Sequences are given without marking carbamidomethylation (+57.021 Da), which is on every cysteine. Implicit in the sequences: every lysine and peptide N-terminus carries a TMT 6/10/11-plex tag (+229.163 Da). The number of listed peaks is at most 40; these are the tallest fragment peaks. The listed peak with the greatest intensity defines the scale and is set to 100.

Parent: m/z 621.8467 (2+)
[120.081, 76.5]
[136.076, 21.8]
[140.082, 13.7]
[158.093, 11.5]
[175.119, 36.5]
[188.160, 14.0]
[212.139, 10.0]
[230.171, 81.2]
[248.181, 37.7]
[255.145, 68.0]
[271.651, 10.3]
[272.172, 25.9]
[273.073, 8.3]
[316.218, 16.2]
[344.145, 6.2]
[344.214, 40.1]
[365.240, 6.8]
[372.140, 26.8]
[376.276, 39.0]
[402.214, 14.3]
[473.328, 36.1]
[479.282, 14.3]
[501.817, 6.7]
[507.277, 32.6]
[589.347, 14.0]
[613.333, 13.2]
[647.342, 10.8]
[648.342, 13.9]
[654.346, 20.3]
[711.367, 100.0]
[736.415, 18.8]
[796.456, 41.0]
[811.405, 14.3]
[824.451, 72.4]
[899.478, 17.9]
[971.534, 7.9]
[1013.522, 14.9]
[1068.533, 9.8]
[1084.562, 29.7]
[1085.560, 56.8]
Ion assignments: {"175.119": "y1 +R", "272.172": "y2 +P", "589.347": "y5 +GLF", "736.415": "y6 +F", "899.478": "y7 +Y", "344.214": "b1 +N", "507.277": "b2 +Y", "654.346": "b3 +F", "711.367": "b4 +G", "824.451": "b5 +L", "158.093": "y1-NH3", "255.145": "y2-NH3", "402.214": "y3-NH3", "316.218": "a1", "479.282": "a2", "796.456": "a5", "613.333": "precursor-NH3^2+", "120.081": "immonium F", "136.076": "immonium Y", "230.171": "tag ion"}
Best match: NYFGLFPR
Match confidence: confident, 99%
Mods: only the fixed ones
Chemical formula: C58[13C]4H88N13[15N]O13
Theoretical neutral mass: 1241.6760 Da
Error: +2.3 ppm
Backbone bonds with an ion: 7 of 7
Source protein: RelA-associated inhibitor (PPP1R13L, Q8WUF5)
Location: 813-820
Stretches of unproven order: none

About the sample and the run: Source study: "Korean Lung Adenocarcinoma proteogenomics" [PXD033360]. The specimen is from Homo sapiens. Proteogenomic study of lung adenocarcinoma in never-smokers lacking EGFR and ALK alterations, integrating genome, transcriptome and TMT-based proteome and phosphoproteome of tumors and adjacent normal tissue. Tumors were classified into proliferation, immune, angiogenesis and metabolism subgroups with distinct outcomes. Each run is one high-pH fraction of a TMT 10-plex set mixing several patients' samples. Conditions of this sample: material: lung tissue; clinical group: never-smoker lung adenocarcinoma without EGFR or ALK alteration; extract: tryptic peptides, high-pH reversed-phase fraction, global proteome; fraction: 24. The peptides result from digestion with trypsin. Fragmentation was carried out by HCD, with Q Exactive as the instrument.